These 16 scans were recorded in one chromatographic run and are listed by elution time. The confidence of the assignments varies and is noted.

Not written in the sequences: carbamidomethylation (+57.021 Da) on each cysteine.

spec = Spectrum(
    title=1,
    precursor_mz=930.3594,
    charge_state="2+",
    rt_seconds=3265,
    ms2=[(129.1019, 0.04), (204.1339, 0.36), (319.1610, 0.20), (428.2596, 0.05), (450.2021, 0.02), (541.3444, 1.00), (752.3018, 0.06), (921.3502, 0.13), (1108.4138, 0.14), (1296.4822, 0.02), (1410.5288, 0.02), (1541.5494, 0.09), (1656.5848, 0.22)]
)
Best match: SCREGVCGSDGMNMN[Deamidated]GK
Confidence in the match: 90%
Close rivals: nothing close
Mods: deamidation on N15
Fragment matches: 204.1339 = y2, 319.1610 = y3, 450.2021 = y4, 752.3018 = y7, 1108.4138 = b10, 1296.4822 = b12, 1410.5288 = b13, 1541.5494 = b14, 1656.5848 = b15, 129.1019 = y1-H2O, 921.3502 = parent-H2O^2

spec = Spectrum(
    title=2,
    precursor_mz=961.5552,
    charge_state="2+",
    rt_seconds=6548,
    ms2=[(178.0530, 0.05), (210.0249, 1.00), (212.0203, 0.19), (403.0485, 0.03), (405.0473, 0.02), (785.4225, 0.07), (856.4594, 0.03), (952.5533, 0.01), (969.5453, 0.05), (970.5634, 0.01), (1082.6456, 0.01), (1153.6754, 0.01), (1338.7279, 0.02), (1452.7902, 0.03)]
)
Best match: LKAGVNANAILAPQQGVTR isolated at M+1
Confidence in the match: 90%
Close rivals: nothing close
Mods: none
Fragment matches: 785.4225 = y7, 856.4594 = y8, 969.5453 = y9, 1153.6754 = y11, 1338.7279 = y13, 1452.7902 = y14, 952.5533 = b10

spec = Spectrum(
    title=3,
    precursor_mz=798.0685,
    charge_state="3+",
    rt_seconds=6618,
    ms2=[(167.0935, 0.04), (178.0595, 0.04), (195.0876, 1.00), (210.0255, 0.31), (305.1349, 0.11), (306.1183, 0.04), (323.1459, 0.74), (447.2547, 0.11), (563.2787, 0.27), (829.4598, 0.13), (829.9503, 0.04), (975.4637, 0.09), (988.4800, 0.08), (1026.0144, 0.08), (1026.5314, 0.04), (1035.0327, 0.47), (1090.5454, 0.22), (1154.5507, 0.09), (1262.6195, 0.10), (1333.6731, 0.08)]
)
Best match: GHQPISVTHTASSLDQAVDGAATK isolated at M+1
Confidence in the match: 85%
Close rivals: none of these (15%)
Mods: none
Fragment matches: 447.2547 = y5, 975.4637 = y10, 1262.6195 = y13, 1333.6731 = y14, 1035.0327 = y21^2, 195.0876 = b2, 323.1459 = b3, 1026.0144 = y21-H2O^2, 1090.5454 = y22-NH3^2, 305.1349 = b3-H2O, 306.1183 = b3-NH3, 167.0935 = a2

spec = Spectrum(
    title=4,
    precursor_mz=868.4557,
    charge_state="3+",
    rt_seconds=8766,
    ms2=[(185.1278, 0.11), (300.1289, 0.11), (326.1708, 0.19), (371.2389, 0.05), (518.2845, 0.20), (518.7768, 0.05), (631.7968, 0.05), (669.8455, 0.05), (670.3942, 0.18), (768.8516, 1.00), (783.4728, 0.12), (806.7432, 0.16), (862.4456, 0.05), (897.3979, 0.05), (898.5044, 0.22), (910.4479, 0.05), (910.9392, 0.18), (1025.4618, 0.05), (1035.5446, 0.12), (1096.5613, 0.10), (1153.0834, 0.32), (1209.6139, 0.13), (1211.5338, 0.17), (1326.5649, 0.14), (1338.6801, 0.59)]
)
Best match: IAINGSQEDRAAIEVHDIGLEPVR isolated at M+1
Confidence in the match: 90%
Close rivals: nothing close
Mods: none
Fragment matches: 371.2389 = y3, 670.3942 = y6, 783.4728 = y7, 898.5044 = y8, 1035.5446 = y9, 518.2845 = y9^2, 1153.0834 = y21^2, 1209.6139 = y22^2, 185.1278 = b2, 910.4479 = b17^2, 862.4456 = parent-NH3^3, 326.1708 = internal-EPV

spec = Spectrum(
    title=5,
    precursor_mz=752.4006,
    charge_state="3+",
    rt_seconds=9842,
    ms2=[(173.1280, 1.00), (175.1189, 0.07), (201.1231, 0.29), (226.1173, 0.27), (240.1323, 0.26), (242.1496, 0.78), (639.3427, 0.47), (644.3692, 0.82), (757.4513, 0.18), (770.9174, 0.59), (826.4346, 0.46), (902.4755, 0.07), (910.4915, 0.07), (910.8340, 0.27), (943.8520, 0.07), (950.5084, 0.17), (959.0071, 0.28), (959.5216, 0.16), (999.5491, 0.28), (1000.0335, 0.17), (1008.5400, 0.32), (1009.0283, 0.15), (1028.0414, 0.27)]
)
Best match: SLGNTIEPEKVN[Deamidated]NTLGADILR
Confidence in the match: 50%
Close rivals: SLGNTIEPEKVNN[Deamidated]TLGADILR (35%); none of these (15%)
Fragment matches for the leading candidate: 175.1189 = y1, 644.3692 = y6, 757.4513 = y7, 770.9174 = y14^2, 1028.0414 = y19^2, 201.1231 = b2, 826.4346 = y15-H2O^2, 240.1323 = b3-H2O, 173.1280 = a2, 242.1496 = internal-LGA

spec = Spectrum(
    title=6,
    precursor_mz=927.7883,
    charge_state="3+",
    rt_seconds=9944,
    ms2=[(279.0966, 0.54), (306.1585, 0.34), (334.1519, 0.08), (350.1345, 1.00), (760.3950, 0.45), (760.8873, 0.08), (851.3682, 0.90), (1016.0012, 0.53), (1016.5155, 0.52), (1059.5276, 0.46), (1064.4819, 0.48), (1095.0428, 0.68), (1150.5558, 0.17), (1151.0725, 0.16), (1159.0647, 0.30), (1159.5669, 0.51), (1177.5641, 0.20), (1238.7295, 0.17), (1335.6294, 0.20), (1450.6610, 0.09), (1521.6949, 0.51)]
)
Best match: YDALQASPLFRPMQYSEDHAQIAK isolated at M+2
Confidence in the match: 65%
Close rivals: YDALQASPLFRPM[Oxidation]QFSEDHAQIAK isolated at M+2 (25%)
Fragment matches for the leading candidate: 1016.0012 = y17^2, 1059.5276 = y18^2, 1095.0428 = y19^2, 1159.0647 = y20^2, 279.0966 = b2, 350.1345 = b3, 1150.5558 = y20-NH3^2, 1159.5669 = y20^2 13C

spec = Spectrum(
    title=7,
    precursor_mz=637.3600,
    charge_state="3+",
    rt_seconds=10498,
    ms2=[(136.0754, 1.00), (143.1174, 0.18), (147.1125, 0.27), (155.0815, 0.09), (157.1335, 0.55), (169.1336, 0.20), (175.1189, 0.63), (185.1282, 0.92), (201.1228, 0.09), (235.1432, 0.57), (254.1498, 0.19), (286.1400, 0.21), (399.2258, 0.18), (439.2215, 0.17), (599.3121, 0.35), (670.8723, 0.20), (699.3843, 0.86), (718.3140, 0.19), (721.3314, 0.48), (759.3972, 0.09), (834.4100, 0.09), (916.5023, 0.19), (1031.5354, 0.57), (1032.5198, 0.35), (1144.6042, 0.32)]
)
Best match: LAVDIGPVIDAEAKAGIEK isolated at M+1
Confidence in the match: 90%
Close rivals: nothing close
Mods: none
Fragment matches: 147.1125 = y1, 916.5023 = y9, 1031.5354 = y10, 670.8723 = y13^2, 699.3843 = y14^2, 185.1282 = b2, 399.2258 = b4, 157.1335 = a2, 155.0815 = internal-GP, 254.1498 = internal-GPV, 286.1400 = internal-AVD

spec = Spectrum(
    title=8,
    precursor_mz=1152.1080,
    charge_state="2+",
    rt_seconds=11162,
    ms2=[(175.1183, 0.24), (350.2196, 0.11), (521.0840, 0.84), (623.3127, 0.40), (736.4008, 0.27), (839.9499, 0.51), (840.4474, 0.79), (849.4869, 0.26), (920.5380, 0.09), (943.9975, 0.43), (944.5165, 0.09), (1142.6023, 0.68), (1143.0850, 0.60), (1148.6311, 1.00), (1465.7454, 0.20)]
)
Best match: VIHSADLIALDGVEEGGFFRR isolated at M+2
Confidence in the match: 90%
Close rivals: nothing close
Mods: none
Fragment matches: 175.1183 = y1, 839.9499 = y15^2, 350.2196 = b3, 623.3127 = b6, 736.4008 = b7, 849.4869 = b8, 1148.6311 = b11, 1142.6023 = parent-NH3^2, 840.4474 = y15^2 13C

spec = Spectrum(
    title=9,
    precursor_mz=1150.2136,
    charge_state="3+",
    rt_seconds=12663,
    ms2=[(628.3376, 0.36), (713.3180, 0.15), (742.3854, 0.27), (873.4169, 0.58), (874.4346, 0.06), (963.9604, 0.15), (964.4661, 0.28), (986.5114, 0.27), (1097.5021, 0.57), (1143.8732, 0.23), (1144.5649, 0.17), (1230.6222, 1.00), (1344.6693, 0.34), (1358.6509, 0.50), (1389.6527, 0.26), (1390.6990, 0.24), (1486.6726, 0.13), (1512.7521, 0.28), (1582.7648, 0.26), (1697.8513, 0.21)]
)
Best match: AWTGTDVPDFKVDSPPEAGMNPFIMNPEGVAR isolated at M+3
Confidence in the match: 40%
Close rivals: VWTGTDVPDFKADSPPEAGMNPFIMNPEGVAR isolated at M+3 (20%); none of these (40%)
Fragment matches for the leading candidate: 628.3376 = y6, 742.3854 = y7, 873.4169 = y8, 986.5114 = y9, 1230.6222 = y11, 1344.6693 = y12, 963.9604 = y18^2, 713.3180 = b7-H2O, 964.4661 = y18^2 13C

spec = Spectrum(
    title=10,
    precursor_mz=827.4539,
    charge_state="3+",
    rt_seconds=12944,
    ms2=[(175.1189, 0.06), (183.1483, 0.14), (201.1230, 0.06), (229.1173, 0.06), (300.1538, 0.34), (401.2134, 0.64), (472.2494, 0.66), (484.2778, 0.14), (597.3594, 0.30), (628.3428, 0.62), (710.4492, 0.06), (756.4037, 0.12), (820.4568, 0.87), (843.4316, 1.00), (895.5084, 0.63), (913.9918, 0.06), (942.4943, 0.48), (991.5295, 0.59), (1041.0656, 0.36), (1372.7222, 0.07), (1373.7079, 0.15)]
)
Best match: LAADLLLGQPLCASLVSQGVAPER isolated at M+2
Confidence in the match: 98%
Close rivals: nothing close
Mods: only the fixed ones
Fragment matches: 175.1189 = y1, 401.2134 = y3, 472.2494 = y4, 628.3428 = y6, 756.4037 = y7, 843.4316 = y8, 942.4943 = y9, 1373.7079 = y13, 484.2778 = b5, 597.3594 = b6, 710.4492 = b7, 895.5084 = b9, 201.1230 = internal-SL, 229.1173 = internal-DL, 300.1538 = internal-ADL

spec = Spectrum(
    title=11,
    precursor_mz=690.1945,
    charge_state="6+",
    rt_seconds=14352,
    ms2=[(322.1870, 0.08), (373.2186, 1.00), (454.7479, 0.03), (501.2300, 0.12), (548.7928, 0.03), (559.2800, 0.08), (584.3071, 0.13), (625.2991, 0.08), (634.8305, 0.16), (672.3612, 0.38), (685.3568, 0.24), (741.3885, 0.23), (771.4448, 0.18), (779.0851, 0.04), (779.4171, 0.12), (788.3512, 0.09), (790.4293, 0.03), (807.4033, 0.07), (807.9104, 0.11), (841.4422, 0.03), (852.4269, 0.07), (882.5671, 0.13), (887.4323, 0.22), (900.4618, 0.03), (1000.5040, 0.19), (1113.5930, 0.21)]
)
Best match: AHLTDSYVLLKDGEAWLFGSHITPLTTASTHVIADPTR isolated at M+2
Confidence in the match: 99%
Close rivals: nothing close
Mods: none
Fragment matches: 373.2186 = y3, 559.2800 = y5, 672.3612 = y6, 771.4448 = y7, 454.7479 = y8^2, 548.7928 = y10^2, 584.3071 = y11^2, 634.8305 = y12^2, 685.3568 = y13^2, 790.4293 = y15^2, 741.3885 = y21^3, 779.0851 = y22^3, 322.1870 = b3, 625.2991 = b6, 788.3512 = b7, 887.4323 = b8, 1000.5040 = b9, 1113.5930 = b10, 807.4033 = b15^2, 900.4618 = b16^2, 852.4269 = b23^3, 779.4171 = y22^3 13C, 807.9104 = b15^2 13C

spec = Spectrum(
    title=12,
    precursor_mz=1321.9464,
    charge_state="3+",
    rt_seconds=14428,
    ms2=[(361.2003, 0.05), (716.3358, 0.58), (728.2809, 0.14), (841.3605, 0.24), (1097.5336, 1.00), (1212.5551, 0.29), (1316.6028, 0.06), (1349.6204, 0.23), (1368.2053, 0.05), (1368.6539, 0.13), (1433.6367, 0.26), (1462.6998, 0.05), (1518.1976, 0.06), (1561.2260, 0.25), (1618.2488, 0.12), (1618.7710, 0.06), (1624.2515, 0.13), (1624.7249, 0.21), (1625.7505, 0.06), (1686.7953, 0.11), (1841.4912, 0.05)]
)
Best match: MWDSAHLSGGNAAYVEELYELYLHDPNAVPEEWR isolated at M+2
Confidence in the match: 70%
Close rivals: MWDSAHLSGGN[Deamidated]AAYVEELYELYLHDPNAVPEEWR isolated at M+1 (20%)
Fragment matches for the leading candidate: 361.2003 = y2, 716.3358 = y5, 1097.5336 = y9, 1212.5551 = y10, 1349.6204 = y11, 1462.6998 = y12, 1625.7505 = y13, 1561.2260 = y27^2, 728.2809 = b6, 841.3605 = b7

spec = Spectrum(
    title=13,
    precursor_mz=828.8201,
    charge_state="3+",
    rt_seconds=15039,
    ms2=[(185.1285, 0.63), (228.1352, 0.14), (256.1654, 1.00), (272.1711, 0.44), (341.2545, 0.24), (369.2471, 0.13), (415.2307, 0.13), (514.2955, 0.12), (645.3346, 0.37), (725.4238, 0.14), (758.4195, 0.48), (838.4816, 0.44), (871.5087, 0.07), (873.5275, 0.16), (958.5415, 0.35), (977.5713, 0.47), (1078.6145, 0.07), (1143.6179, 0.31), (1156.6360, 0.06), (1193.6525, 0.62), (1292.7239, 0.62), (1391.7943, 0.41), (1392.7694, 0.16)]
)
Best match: LAALVGVENLLVVDTPDALLIAHK
Confidence in the match: 75%
Close rivals: LAALVGVQDLLVVDTPDALLIAHK (15%)
Fragment matches for the leading candidate: 977.5713 = y9, 1078.6145 = y10, 1193.6525 = y11, 1292.7239 = y12, 1391.7943 = y13, 185.1285 = b2, 256.1654 = b3, 369.2471 = b4, 341.2545 = a4, 228.1352 = internal-NL

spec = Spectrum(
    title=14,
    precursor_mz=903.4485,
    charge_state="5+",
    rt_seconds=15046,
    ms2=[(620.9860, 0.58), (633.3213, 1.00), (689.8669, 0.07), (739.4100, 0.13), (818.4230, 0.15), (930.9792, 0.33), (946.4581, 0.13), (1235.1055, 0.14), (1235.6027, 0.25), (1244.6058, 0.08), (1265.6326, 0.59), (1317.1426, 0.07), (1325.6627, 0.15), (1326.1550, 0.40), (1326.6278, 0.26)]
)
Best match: SLGELLFCDQAFIRHPLEVCTYPQAWLPSEAAHAALWGR isolated at M+3
Confidence in the match: 35%
Close rivals: SLGELLFCDQ[Deamidated]AFIRHPLEVCTYPQAWLPSEAAHAALWGR isolated at M+2 (25%); none of these (40%)
Fragment matches for the leading candidate: 1265.6326 = y12, 633.3213 = y12^2, 689.8669 = y13^2, 818.4230 = y15^2, 930.9792 = y17^2, 620.9860 = y17^3, 1325.6627 = b22^2, 1235.1055 = b21-H2O^2, 1235.6027 = b21-NH3^2, 1317.1426 = b22-NH3^2, 1326.1550 = b22^2 13C

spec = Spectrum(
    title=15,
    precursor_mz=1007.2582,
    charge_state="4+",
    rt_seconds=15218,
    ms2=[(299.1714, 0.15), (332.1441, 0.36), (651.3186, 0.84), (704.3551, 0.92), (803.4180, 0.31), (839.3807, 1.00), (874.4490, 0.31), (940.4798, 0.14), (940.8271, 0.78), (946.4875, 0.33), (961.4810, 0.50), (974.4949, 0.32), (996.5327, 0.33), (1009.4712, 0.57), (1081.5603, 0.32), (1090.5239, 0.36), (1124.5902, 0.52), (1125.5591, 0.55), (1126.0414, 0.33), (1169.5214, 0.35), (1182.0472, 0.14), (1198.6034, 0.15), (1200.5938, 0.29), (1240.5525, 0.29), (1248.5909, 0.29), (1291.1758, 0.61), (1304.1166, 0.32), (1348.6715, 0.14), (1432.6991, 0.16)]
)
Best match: KAGSSLESITSTVSSIQSM[Oxidation]NQQIAAAAEQQSAVAEEISR isolated at M+2
Confidence in the match: 30%
Close rivals: KAGSSLESITSTVSSIQSM[Oxidation]NQQIAAAAEQQ[Deamidated]SAVAEEISR isolated at M+1 (25%); none of these (45%)
Fragment matches for the leading candidate: 704.3551 = y6, 803.4180 = y7, 874.4490 = y8, 961.4810 = y9, 974.4949 = b10, 1348.6715 = b14, 1304.1166 = b26^2

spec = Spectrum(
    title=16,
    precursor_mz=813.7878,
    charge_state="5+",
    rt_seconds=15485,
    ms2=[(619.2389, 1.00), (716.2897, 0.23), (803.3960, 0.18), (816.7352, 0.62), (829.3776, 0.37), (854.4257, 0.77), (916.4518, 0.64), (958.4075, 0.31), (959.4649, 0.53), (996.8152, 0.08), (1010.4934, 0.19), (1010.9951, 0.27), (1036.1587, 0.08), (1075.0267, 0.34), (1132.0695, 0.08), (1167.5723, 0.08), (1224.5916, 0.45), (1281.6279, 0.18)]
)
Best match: M[Oxidation]QDLDPIETQEWLDALESVLDKEGEDRAHYLMTR isolated at M+2
Confidence in the match: 90%
Close rivals: nothing close
Mods: oxidation on M1
Fragment matches: 803.3960 = y13^2, 1010.4934 = y17^2, 1075.0267 = y18^2, 1224.5916 = y21^2, 816.7352 = y21^3, 854.4257 = y22^3, 916.4518 = y23^3, 959.4649 = y24^3, 619.2389 = b5, 716.2897 = b6, 829.3776 = b7, 958.4075 = b8, 1010.9951 = y17^2 13C

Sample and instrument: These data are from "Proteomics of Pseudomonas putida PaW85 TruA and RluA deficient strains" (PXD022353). The specimen is from Pseudomonas putida KT2440. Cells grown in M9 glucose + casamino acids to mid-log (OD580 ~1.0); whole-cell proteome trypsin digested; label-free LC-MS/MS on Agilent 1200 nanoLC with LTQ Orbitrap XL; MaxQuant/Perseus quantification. Recorded for this sample: strain: PaW85 (KT2440 isogenic); material: whole cells; genotype: rluA deletion; medium: M9 glucose + casamino acids; time: mid-log phase. Digested with trypsin. Data were collected on LTQ Orbitrap XL.